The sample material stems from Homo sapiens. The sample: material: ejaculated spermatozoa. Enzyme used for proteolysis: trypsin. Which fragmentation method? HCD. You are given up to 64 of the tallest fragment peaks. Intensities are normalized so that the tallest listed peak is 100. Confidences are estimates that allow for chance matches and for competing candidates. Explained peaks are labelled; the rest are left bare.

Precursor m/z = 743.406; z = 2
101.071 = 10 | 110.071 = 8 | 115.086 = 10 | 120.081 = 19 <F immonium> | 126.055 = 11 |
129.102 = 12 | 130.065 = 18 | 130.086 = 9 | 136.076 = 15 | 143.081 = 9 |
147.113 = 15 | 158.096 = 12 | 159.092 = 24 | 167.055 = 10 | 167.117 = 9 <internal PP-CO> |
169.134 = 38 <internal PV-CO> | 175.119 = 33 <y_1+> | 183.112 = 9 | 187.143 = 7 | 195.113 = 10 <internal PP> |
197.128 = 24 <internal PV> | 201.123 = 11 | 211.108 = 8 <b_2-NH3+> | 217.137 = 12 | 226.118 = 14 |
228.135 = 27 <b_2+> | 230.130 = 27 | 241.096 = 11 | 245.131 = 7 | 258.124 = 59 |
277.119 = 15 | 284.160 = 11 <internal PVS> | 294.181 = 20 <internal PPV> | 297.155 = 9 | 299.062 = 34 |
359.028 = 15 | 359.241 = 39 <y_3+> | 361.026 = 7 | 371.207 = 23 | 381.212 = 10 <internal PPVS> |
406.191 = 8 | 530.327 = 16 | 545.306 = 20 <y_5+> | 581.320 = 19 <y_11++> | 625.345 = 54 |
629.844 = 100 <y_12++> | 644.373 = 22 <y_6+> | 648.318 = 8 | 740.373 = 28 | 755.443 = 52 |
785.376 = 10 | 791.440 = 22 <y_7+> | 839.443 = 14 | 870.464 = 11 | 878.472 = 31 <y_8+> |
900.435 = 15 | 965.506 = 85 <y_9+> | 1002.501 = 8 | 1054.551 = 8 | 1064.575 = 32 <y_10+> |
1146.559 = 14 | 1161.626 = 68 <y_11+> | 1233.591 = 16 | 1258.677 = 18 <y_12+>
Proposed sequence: LNPPVSSFVADIAR
Confidence: very strong
Source protein: Dynein axonemal heavy chain 2 (DNAH2, Q9P225)
Protein positions: 980-993
Organism: Homo sapiens
Order not fixed by the main ion series: L1-N2, A10-D11, I12-A13